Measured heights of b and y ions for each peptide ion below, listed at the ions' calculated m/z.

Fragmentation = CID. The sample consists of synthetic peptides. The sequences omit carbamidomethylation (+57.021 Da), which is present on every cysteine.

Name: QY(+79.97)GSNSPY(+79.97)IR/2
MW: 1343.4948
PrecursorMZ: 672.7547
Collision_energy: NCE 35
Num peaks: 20
288.2030 5 y2
358.1624 1 y5++
372.0955 7 b2
415.1838 1 y6++
429.1170 2 b3
458.6999 2 y7++
487.2106 10 y8++
516.1490 4 b4
531.2327 5 y3
608.7254 6 y9++
628.2855 100 y4
630.1920 9 b5
715.3174 40 y5
717.2239 5 b6
829.3604 10 y6
916.3924 4 y7
973.4139 15 y8
1057.3064 2 b8
1170.3905 2 b9
1216.4436 1 y9

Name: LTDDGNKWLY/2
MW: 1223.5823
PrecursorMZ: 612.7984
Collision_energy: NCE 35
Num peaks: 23
182.0812 21 y1
215.1390 11 b2
295.1652 22 y2
330.1660 5 b3
372.6798 1 b7++
390.7056 1 y6++
445.1929 10 b4
448.2191 3 y7++
465.7194 24 b8++
481.2445 14 y3
502.2144 5 b5
505.7325 18 y8++
522.2615 100 b9++
556.2563 13 y9++
616.2573 2 b6
723.3824 8 y5
744.3522 21 b7
780.4039 12 y6
895.4308 15 y7
930.4316 46 b8
1010.4578 43 y8
1043.5156 100 b9
1111.5055 4 y9

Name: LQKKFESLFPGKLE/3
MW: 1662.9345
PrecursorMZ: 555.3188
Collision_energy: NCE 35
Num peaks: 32
242.1499 10 b2
261.1445 5 y2
272.1605 20 y5++
345.6947 9 y6++
370.2449 2 b3
387.7291 3 b6++
389.2395 3 y3
402.2367 1 y7++
431.2451 5 b7++
445.7527 2 y8++
446.2609 8 y4
487.7871 18 b8++
498.3398 9 b4
510.2740 5 y9++
543.3137 100 y5
561.3213 9 b9++
583.8082 3 y10++
609.8477 3 b10++
638.3585 7 b11++
645.4083 5 b5
647.8557 7 y11++
690.3821 32 y6
702.4059 13 b12++
711.9032 28 y12++
758.9479 40 b13++
774.4509 6 b6
775.9325 5 y13++
803.4662 2 y7
861.4828 3 b7
890.4982 3 y8
974.5670 7 b8
1121.6354 8 b9

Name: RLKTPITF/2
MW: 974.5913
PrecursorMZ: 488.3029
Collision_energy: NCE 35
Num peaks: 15
166.0863 12 y1
267.1339 59 y2
270.1924 4 b2
298.6976 1 b5++
355.2396 31 b6++
380.2180 2 y3
398.2874 13 b3
405.7634 50 b7++
477.2708 16 y4
499.3351 12 b4
578.3184 5 y5
596.3879 2 b5
709.4719 100 b6
810.5196 3 b7
819.4974 2 y7

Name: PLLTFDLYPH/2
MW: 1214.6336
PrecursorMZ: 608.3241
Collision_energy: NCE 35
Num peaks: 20
211.1441 32 b2
253.1295 39 y2
322.6556 1 y5++
324.2282 27 b3
396.1898 2 y6++
416.1928 24 y3
425.2758 18 b4
503.2556 10 y8++
529.2769 32 y4
559.7977 7 y9++
572.3442 22 b5
644.3038 24 y5
687.3712 29 b6
791.3723 53 y6
800.4553 17 b7
892.4199 78 y7
963.5186 26 b8
1005.5040 100 y8
1060.5714 6 b9
1118.5880 7 y9